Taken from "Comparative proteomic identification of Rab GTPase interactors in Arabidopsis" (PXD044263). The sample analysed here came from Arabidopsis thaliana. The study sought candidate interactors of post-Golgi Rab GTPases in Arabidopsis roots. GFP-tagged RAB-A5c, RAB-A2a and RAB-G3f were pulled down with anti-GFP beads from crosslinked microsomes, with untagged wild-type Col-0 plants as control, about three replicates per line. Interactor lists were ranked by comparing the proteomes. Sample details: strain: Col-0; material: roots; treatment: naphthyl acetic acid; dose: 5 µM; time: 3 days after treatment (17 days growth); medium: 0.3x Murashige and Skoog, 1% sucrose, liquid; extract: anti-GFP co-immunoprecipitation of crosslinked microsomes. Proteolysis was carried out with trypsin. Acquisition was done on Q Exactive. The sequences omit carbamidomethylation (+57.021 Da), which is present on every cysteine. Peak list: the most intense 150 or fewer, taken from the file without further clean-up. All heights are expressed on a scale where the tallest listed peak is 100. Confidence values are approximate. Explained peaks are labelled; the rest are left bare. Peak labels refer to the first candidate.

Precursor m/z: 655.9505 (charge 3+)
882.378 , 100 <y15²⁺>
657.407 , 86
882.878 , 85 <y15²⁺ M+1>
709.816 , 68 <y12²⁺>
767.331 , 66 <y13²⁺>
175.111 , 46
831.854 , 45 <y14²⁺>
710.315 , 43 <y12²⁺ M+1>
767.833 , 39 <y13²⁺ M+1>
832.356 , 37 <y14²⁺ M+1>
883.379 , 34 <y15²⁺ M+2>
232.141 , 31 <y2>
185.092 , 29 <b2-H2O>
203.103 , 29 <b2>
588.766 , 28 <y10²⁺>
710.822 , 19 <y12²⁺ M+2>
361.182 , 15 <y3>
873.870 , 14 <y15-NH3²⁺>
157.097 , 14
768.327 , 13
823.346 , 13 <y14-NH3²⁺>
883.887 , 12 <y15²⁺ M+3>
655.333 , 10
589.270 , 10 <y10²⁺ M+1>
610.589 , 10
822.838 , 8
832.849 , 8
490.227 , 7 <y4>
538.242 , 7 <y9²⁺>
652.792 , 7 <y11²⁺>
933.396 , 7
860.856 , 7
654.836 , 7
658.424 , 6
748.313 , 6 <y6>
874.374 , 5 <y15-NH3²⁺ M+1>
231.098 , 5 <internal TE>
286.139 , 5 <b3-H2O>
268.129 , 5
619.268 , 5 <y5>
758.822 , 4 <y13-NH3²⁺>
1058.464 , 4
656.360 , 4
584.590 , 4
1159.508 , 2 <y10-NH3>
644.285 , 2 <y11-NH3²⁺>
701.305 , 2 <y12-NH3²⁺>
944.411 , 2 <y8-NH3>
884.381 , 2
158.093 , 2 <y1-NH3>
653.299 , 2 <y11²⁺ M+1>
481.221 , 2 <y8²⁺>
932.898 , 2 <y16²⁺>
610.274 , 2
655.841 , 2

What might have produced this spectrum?
1. TTTEDNQTNGREEEEGR (confident)

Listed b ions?
b2.